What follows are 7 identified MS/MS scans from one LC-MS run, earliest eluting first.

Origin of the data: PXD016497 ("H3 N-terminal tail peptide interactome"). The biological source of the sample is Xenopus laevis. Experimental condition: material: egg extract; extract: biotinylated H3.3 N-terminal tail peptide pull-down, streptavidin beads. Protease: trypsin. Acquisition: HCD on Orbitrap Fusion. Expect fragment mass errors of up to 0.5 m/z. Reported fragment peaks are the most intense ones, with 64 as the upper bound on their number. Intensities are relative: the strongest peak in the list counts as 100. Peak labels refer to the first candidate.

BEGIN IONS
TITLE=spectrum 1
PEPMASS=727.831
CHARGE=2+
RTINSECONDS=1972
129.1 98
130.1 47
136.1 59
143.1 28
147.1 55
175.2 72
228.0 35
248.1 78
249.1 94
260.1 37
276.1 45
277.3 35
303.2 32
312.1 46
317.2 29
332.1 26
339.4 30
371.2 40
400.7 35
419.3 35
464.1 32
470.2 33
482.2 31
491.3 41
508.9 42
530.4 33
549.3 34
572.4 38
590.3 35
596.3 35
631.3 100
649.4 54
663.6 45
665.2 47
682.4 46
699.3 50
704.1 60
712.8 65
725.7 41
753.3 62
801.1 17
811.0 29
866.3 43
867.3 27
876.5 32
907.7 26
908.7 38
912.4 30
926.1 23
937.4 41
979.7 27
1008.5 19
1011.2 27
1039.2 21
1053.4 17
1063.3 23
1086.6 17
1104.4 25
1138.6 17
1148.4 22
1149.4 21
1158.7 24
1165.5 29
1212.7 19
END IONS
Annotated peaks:
ion	m/z
y1+ +R	175.2
y2+ +H	312.1
y4+ +YD	590.3
y5+ +Y	753.3
y6+ +L	866.3
y7+ +L	979.7
b3+ +SDG	260.1
immonium Y	136.1
y6+ M+1	867.3
Hits:
1. SDGSELLYYDHR (strong)
Cleavages seen: 7 of 11; Precursor neutral mass: 1453.647 Da

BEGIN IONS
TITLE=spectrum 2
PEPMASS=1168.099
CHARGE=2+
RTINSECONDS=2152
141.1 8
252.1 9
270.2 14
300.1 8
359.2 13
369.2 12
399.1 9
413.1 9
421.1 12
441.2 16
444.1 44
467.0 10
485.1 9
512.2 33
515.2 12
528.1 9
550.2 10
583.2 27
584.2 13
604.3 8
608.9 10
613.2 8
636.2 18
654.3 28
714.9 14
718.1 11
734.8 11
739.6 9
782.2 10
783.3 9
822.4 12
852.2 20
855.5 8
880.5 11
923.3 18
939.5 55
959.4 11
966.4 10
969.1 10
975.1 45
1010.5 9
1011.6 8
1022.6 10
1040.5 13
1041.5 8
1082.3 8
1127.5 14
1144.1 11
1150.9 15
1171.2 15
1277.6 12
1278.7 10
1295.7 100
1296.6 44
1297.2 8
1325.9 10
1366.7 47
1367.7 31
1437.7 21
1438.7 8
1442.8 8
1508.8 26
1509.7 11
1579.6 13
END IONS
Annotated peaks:
ion	m/z
y4+	444.1
y5+ +A	515.2
y11+	939.5
y13+ +ST	1127.5
y15+ +PA	1295.7
y16+ +A	1366.7
y17+ +A	1437.7
y18+ +A	1508.8
y24++	975.1
b3-H2O+	270.2
b4-H2O+	369.2
b11-H2O+	880.5
a4+	359.2
b13-H2O+ or y12-H2O+	1022.6
y12+ or b13+	1040.5
b16-H2O+ or y15-H2O+	1277.6
y15+ M+1	1296.6
y16+ M+1	1367.7
y17+ M+1	1438.7
y18+ M+1	1509.7
Hits:
1. LSSVPSGGAAAAAPASTPAAGGAAPAEK (strong)
Cleavages seen: 9 of 27; Protein: Large ribosomal subunit protein P2 (rplp2l.S, A4FVF5); Protein positions: 62-89; Precursor neutral mass: 2334.183 Da

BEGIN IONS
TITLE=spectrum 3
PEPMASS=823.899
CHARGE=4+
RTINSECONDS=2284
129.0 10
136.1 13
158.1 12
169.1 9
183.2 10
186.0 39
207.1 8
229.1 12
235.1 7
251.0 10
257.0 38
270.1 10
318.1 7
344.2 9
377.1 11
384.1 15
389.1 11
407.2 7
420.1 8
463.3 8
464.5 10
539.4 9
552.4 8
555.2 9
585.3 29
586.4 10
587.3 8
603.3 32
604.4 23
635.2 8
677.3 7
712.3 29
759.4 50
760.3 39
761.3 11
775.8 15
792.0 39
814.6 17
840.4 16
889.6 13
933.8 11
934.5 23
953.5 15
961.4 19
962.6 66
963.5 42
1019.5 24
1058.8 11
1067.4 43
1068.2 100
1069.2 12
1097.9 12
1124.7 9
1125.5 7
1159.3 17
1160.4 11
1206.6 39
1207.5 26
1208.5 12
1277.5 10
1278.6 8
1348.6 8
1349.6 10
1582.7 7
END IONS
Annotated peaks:
ion	m/z
y3+ +LEK	389.1
y5+ +PV	585.3
y10++	555.2
y11+ +P	1206.6
y12+ +A	1277.5
y13+ +A	1348.6
y19++	962.6
y21++ +PL	1067.4
y21+++	712.3
y22++ +N	1124.7
b2+ +NA	186.0
b3+ +A	257.0
b4+ +Y	420.1
b13+	1159.3
b18++	792.0
y19-H2O++	953.5
b2-NH3+	169.1
a2+	158.1
a3+	229.1
y1-H2O+ or b3++	129.0
immonium Y	136.1
y5+ M+1	586.4
b13+ M+1	1160.4
y11+ M+1	1207.5
y12+ M+1	1278.6
Hits:
1. NAAYGQGGGPDGNPLGGVQPHAAPGNESHPVLEK (very strong)
Cleavages seen: 13 of 33; Protein: YTH domain-containing family protein (ythdf1.S, A0A974BTF5); Protein positions: 357-390; Precursor neutral mass: 3291.567 Da

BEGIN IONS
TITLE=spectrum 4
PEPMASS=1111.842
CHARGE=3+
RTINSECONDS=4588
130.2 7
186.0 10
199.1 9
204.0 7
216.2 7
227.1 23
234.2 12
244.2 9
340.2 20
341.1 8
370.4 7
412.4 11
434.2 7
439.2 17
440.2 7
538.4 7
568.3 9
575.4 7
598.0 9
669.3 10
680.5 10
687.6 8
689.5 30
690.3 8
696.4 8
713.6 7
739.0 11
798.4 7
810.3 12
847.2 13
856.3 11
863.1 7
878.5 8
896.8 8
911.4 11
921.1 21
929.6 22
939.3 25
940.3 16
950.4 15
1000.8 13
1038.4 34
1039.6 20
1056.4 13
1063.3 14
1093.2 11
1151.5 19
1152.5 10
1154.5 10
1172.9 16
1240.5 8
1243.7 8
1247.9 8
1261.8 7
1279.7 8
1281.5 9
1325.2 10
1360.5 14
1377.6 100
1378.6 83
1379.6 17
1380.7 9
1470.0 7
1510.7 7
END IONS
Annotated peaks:
ion	m/z
y2+ +SK	234.2
y4+ +EA	434.2
y6+ +FD	696.4
y7+ +N	810.3
y8+ +E	939.3
y9+ +V	1038.4
y10+ +L	1151.5
y12+ +PE	1377.6
y12++	689.5
y13++ +V	739.0
y28++	1510.7
b5++	244.2
b13+	1240.5
b18++	929.6
y1-NH3+	130.2
b2-NH3+	199.1
b7-NH3+	669.3
b9-H2O+	878.5
b10-NH3+	950.4
b16-H2O++	798.4
b17-NH3++ or b17-H2O++	856.3
y25++ or y12-NH3+	1360.5
y8+ M+1	940.3
y9+ M+1	1039.6
y10+ M+1	1152.5
y12+ M+1	1378.6
Hits:
1. QSVDGKAPLASGEEEDDEVPELVENFDEASK (strong)
Cleavages seen: 12 of 30; Precursor neutral mass: 3332.504 Da

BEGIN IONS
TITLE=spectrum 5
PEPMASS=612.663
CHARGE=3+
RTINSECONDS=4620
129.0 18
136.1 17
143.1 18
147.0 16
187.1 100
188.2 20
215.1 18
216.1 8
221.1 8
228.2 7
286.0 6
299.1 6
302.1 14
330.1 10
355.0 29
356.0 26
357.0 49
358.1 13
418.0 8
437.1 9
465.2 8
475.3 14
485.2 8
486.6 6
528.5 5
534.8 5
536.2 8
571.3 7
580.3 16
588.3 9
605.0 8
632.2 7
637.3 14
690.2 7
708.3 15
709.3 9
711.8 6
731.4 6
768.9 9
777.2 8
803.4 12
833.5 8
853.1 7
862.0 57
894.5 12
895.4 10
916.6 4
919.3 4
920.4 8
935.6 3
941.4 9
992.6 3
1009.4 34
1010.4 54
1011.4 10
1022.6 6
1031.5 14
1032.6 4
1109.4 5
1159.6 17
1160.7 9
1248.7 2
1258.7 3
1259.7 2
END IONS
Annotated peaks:
ion	m/z
y1+ +K	147.0
y4+ +SQL	475.3
y5+ +L	588.3
y7+ +SQ	803.4
y8+ +L	916.6
y9+ +D	1031.5
y10+ +K	1159.6
y10++	580.3
y11+ +V	1258.7
y13++ +DY	768.9
y14++ +E	833.5
y15++ +G	862.0
b8+	920.4
b11+ +LSQ	1248.7
y1-H2O+	129.0
a2+	143.1
immonium Y	136.1
y9+ M+1	1032.6
y10+ M+1	1160.7
y11+ M+1	1259.7
Hits:
1. IGEDYVKDLSQLSQLK (very strong)
Cleavages seen: 11 of 15; Protein: Alpha-1,4 glucan phosphorylase (XELAEV_18041207mg, A0A974H5A8); Protein positions: 508-523; Precursor neutral mass: 1834.967 Da

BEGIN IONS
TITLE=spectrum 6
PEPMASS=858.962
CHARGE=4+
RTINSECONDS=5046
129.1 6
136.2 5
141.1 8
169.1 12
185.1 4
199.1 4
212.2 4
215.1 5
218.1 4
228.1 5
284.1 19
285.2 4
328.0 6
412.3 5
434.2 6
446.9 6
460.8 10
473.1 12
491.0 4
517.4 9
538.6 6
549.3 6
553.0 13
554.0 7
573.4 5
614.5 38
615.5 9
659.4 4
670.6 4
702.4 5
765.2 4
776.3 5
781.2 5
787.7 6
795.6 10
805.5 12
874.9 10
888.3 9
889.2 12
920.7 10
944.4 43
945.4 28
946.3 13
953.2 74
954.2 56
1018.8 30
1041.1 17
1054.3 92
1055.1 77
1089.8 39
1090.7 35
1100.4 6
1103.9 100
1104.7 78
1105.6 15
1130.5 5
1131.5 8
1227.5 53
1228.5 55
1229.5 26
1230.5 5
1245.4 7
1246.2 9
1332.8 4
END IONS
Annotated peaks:
ion	m/z
y2+ +AK	218.1
y4+ +SE	434.2
y5+ +D	549.3
y7+ +NL	776.3
y9+ +PA	944.4
y9++	473.1
y11+ +AD	1130.5
y12+ +P	1227.5
y12++	614.5
b2+ +AR	228.1
b10+	920.7
b10++	460.8
b11++ +I	517.4
b12++ +A	553.0
b14+ +VE	1332.8
b16++ +TR	795.6
b18++ +SV	888.3
b19++ +E	953.2
b20++ +M	1018.8
b21++ +A	1054.3
b22++ +V	1103.9
b25++ +PAD	1245.4
y1-H2O+	129.1
y9+ M+1	945.4
Hits:
1. ARLGGIPVGVIAVETRSVEMAVPADPANLDSEAK (very strong)
Cleavages seen: 17 of 33; Protein: acetyl-CoA carboxylase (LOC108715603, A0A1L8HZX3); Protein positions: 2055-2088; Precursor neutral mass: 3431.819 Da

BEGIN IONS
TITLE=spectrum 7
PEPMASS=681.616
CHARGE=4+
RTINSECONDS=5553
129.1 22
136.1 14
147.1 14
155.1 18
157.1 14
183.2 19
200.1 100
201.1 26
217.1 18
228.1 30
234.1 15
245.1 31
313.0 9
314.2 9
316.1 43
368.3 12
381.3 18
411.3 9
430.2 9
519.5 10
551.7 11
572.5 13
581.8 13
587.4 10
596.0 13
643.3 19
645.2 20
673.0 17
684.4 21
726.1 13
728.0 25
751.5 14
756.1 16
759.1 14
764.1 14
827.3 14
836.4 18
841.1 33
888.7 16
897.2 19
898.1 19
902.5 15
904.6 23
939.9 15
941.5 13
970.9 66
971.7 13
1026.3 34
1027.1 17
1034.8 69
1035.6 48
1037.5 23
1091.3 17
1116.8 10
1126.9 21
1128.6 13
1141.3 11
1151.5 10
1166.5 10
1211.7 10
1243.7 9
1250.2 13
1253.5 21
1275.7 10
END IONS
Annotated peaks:
ion	m/z
y1+ +K	147.1
y2+ +S	234.1
y3+ +F	381.3
y5+ +YV	643.3
y9+	1037.5
y9++	519.5
y12++ +REK	726.1
y15++ +IND	897.2
y16++ +F	970.9
y17++ +Q	1034.8
y18++ +I	1091.3
y18+++	728.0
y19++ +A	1126.9
y19+++	751.5
b2+ +NL	228.1
y1-H2O+	129.1
y2-NH3+	217.1
a2+	200.1
immonium Y	136.1
Hits:
1. NLDEAIQFINDREKPLALYVFSK (very strong)
Cleavages seen: 12 of 22; Protein: Aldehyde dehydrogenase (aldh3a2.S, Q6GR28); Protein positions: 344-366; Precursor neutral mass: 2722.435 Da